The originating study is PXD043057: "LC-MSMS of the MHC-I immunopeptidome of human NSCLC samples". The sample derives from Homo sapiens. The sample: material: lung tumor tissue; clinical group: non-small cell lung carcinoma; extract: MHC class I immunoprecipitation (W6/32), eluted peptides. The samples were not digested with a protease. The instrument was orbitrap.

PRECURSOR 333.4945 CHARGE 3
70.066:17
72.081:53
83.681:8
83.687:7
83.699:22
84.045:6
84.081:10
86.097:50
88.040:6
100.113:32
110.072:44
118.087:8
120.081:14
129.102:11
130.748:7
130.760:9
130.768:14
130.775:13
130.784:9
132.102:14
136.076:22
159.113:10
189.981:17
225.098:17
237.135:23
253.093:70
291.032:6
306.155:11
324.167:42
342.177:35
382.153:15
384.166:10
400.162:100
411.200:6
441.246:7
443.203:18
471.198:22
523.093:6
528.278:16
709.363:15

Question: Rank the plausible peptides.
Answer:
  DHFASVHSV 99%

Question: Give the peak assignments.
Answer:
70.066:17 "unknown"
72.081:53 "immonium V"
83.681:8 "unknown"
83.687:7 "unknown"
83.699:22 "unknown"
84.045:6 "unknown"
84.081:10 "unknown"
86.097:50 "unknown"
88.040:6 "a1"
100.113:32 "unknown"
110.072:44 "immonium H"
118.087:8 "y1"
120.081:14 "immonium F"
129.102:11 "unknown"
130.748:7 "unknown"
130.760:9 "unknown"
130.768:14 "unknown"
130.775:13 "unknown"
130.784:9 "unknown"
132.102:14 "unknown"
136.076:22 "unknown"
159.113:10 "unknown"
189.981:17 "unknown"
225.098:17 "a2"
237.135:23 "int VH"
253.093:70 "b2"
291.032:6 "unknown"
306.155:11 "unknown"
324.167:42 "y3-H2O"
342.177:35 "y3"
382.153:15 "b3-H2O"
384.166:10 "unknown"
400.162:100 "b3"
411.200:6 "int SVHS"
441.246:7 "y4"
443.203:18 "a4"
471.198:22 "b4"
523.093:6 "unknown"
528.278:16 "y5"
709.363:15 "unknown"

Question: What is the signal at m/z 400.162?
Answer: m/z 400.162 = b3; the first 3 residues (DHF), charge 1+.